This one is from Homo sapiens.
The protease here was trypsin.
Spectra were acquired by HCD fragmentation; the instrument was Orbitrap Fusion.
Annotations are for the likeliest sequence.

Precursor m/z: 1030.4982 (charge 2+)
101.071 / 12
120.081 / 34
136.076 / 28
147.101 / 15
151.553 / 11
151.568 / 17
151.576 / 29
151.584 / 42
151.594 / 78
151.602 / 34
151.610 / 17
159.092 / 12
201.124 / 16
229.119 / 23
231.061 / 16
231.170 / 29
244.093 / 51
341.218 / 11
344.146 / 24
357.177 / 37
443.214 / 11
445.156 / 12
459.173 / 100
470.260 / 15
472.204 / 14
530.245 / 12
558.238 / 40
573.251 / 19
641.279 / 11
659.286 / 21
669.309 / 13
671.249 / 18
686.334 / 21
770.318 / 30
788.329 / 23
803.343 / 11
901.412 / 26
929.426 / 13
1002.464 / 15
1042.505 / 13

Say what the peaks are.
231.170 (y2 +LV), 231.061 (b2 +DD), 344.146 (b3 +L), 459.173 (b4 +D), 558.238 (b5 +V), 659.286 (b6 +T), 788.329 (b7 +E), 901.412 (b8 +L), 1002.464 (b9 +T), 341.218 (y3-H2O), 641.279 (b6-H2O), 770.318 (b7-H2O), 530.245 (a5), 357.177 (int LDQ), 443.214 (int DLDV), 470.260 (int LLDQ), 472.204 (int NEDL), 101.071 (immonium Q)

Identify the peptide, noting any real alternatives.
DDLDVTELTNEDLLDQLV 99%

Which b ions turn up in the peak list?
b2, b3, b4, b5, b6, b7, b8 and b9.

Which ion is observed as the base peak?
The annotation at m/z 459.173 is b4, which stands for the first 4 residues (DDLD), charge 1+.